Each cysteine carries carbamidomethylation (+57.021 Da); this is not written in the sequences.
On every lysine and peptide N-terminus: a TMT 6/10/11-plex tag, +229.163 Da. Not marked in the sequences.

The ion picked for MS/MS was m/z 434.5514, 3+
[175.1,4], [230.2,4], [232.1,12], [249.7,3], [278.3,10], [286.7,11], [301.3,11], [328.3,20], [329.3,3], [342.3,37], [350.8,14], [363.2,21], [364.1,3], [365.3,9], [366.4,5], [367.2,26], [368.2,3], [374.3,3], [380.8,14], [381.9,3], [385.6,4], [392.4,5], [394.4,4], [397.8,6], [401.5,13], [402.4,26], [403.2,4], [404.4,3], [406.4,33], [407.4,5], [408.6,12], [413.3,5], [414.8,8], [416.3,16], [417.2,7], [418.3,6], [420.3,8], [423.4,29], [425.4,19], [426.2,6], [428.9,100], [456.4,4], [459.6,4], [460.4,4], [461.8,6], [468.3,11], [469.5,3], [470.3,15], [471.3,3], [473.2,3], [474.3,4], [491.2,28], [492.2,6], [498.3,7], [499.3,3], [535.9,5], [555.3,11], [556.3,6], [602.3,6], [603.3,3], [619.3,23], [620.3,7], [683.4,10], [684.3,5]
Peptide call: HMGQQQMGR
ID confidence: very strong
Mods: only the fixed ones | Elemental formula: C49[13C]4H89N18[15N]O15S2 | Calculated mass: 1300.6331 Da | Precursor error: -0.6 ppm | Protein: Cell surface hyaluronidase CEMIP2 (CEMIP2, Q9UHN6)
Labelled peaks: y1 175.1, y2 232.1, b3 2+ 278.3, b4 2+ 342.3, y3 363.2, y3 M+1 364.1, b1 367.2, b1 M+1 368.2, y6 2+ 374.3, b5 2+ 406.4, parent-H2O 3+ 428.9, y8 2+ 468.3, a2 or b6 2+ 470.3, y4 491.2, y4 M+1 492.2, b2 498.3, b2 M+1 499.3, b3 555.3, y5 619.3, y5 M+1 620.3, b4 683.4, b4 M+1 684.3

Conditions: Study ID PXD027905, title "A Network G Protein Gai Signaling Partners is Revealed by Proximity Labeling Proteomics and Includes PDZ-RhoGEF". Sample species: Homo sapiens. The digest was prepared with trypsin. Fragment spectra were generated by CID and measured on Orbitrap Fusion. Fragment m/z values are accurate only to about 0.5.